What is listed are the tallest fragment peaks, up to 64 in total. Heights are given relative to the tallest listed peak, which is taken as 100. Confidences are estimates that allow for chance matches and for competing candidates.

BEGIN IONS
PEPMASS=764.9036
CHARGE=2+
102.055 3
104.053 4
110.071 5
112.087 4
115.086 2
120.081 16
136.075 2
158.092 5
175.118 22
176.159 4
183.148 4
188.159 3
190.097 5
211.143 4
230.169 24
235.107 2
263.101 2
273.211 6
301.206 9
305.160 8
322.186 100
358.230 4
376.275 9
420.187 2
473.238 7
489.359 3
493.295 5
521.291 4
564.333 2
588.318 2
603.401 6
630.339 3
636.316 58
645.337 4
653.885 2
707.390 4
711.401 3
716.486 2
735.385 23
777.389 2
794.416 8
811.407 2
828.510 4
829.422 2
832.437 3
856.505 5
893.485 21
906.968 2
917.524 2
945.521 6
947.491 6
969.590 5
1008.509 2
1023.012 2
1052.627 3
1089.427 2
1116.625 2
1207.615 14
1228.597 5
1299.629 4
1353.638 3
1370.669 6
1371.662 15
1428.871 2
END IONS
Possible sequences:
#1 (+229.16)-AGYDVPLFDFR [very strong]
Theoretical neutral mass: 1527.7925 Da
Mass error: +0.1 ppm
Share of listed intensity explained: 74%
Cleavages seen: 9 of 10
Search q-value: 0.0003
Source protein: sphinganine-1-phosphate aldolase (NEMVEDRAFT_v1g159899, A7RKY4)
Residues: 351-361
Residues the ladder does not order: F8-D9
Assignments: 112.087 Imm-R-NH3, 120.081 Imm-F, 136.075 Imm-Y, 158.092 y1-NH3, 175.118 y1, 183.148 internal-PL-CO, 211.143 internal-PL, 230.169 whole tag, 235.107 internal-FD-CO, 263.101 internal-FD, 273.211 a1, 301.206 b1, 305.160 y2-NH3, 322.186 y2, 358.230 b2, 420.187 y3-NH3, 473.238 internal-PLFD, 493.295 a3, 521.291 b3, 636.316 b4, 707.390 a5, 735.385 b5, 777.389 y6-NH3, 794.416 y6, 832.437 b6, 893.485 y7, 917.524 a7, 945.521 b7, 1008.509 y8, 1207.615 b9, 1228.597 y10

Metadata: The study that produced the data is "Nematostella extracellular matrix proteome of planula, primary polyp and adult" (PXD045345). The material is from Nematostella vectensis. The sample: material: decellularized mesoglea (extracellular matrix). Enzyme: trypsin. Tandem mass spectra were obtained on Q Exactive.